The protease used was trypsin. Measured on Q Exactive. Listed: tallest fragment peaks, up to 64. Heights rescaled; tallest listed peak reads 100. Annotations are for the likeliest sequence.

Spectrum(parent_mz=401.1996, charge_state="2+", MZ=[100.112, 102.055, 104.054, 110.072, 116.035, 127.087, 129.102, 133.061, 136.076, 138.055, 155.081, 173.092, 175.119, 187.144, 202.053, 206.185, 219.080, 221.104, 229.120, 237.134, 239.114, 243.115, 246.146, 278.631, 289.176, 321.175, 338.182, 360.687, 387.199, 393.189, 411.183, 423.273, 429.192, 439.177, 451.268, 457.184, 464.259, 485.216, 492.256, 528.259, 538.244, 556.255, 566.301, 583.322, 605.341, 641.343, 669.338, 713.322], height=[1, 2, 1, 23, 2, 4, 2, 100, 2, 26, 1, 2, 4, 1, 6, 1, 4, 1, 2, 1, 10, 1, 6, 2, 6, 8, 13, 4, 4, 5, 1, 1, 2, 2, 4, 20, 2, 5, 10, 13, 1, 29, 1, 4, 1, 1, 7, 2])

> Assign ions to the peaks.
| m/z | ion |
|---|---|
| 133.061 | y1 |
| 246.146 | y2 |
| 583.322 | y5 |
| 219.080 | b2 |
| 457.184 | b4 |
| 556.255 | b5 |
| 278.631 | b5²⁺ |
| 669.338 | b6 |
| 116.035 | y1-NH3 |
| 229.120 | y2-NH3 |
| 464.259 | y4-H2O |
| 713.322 | y6-NH3 |
| 155.081 | b2-CH4SO |
| 393.189 | b4-CH4SO |
| 439.177 | b4-H2O |
| 492.256 | b5-CH4SO |
| 538.244 | b5-H2O |
| 605.341 | b6-CH4SO |
| 429.192 | a4 |
| 528.259 | a5 |
| 641.343 | a6 |
| 221.104 | internal TH-H2O |
| 237.134 | internal HV |
| 239.114 | internal TH |
| 338.182 | internal THV |
| 451.268 | internal THVI |
| 485.216 | internal M[+15.9949]THV |
| 104.054 | immonium M |
| 110.072 | immonium H |

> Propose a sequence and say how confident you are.
AM[+15.9949]THVIN
Chance of being right: 95%

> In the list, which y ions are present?
y1, y2 and y5.

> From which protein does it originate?
Voltage-gated potassium channel subunit beta-1 (Kcnab1, P63143), residues 206 to 212 (not unique: other genes encoding it, 1).

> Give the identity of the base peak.
The peak at m/z 133.061 is the ion y1, which here means the last residue (N), charge 1+.

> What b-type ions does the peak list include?
b2, b4, b5 and b6.